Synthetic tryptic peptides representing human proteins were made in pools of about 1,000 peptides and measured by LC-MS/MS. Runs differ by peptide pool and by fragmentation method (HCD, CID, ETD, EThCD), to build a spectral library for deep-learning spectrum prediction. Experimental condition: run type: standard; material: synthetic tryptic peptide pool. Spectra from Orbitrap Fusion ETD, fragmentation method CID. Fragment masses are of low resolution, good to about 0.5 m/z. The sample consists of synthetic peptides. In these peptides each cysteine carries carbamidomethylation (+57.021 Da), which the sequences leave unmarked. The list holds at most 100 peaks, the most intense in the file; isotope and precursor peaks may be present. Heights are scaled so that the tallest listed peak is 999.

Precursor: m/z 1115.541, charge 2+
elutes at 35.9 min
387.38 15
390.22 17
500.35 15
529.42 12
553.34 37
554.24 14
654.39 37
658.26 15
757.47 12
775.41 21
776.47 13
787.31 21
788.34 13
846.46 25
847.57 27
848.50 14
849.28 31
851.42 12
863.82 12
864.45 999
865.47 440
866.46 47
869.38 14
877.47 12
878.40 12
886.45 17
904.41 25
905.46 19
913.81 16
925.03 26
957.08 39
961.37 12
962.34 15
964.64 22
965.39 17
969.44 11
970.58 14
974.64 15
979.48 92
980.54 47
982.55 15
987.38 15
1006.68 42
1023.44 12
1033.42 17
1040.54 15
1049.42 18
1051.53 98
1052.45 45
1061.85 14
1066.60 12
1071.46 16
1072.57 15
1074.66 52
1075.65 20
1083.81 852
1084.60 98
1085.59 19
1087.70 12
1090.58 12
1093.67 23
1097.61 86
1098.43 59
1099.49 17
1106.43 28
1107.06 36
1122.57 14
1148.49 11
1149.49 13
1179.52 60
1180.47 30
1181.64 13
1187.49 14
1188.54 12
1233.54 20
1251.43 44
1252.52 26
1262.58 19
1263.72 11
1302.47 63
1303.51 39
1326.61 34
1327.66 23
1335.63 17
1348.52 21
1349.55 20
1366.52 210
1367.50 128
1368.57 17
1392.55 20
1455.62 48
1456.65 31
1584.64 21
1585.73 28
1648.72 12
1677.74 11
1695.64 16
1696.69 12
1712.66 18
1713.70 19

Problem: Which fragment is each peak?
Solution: y4 = 553.34; y5 = 654.39; y7 = 864.45; y8 = 979.48; y10 = 1179.52; y11 = 1326.61; y12 = 1455.62; y13 = 1584.64; y16^2+ = 957.08; y17^2+ = 1006.68; b7 = 775.41; b8 = 904.41; b9 = 1051.53; b11 = 1251.43; b12 = 1366.52; y7-H2O = 846.46; b11-H2O = 1233.54; b12-H2O = 1348.52; prec-H2O^2+ = 1106.43; y4 M+1 = 554.24; b7 M+1 = 776.47; y7 M+1 = 865.47; y8 M+1 = 980.54; b9 M+1 = 1052.45; y10 M+1 = 1180.47; b11 M+1 = 1252.52; y11 M+1 = 1327.66; b12 M+1 = 1367.50; y12 M+1 = 1456.65

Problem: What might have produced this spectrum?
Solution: AFVSIQEEM(ox)AEDPLTYKSR, near certain, 99%

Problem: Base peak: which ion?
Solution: That peak, m/z 864.45, is y7: the last 7 residues (PLTYKSR), charge 1+.

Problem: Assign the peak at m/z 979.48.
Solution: m/z 979.48 represents y8, namely the last 8 residues (DPLTYKSR), charge 1+.

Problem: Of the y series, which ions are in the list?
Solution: y4, y5, y7, y8, y10, y11, y12, y13, y16 and y17.

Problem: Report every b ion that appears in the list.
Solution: b7, b8, b9, b11 and b12.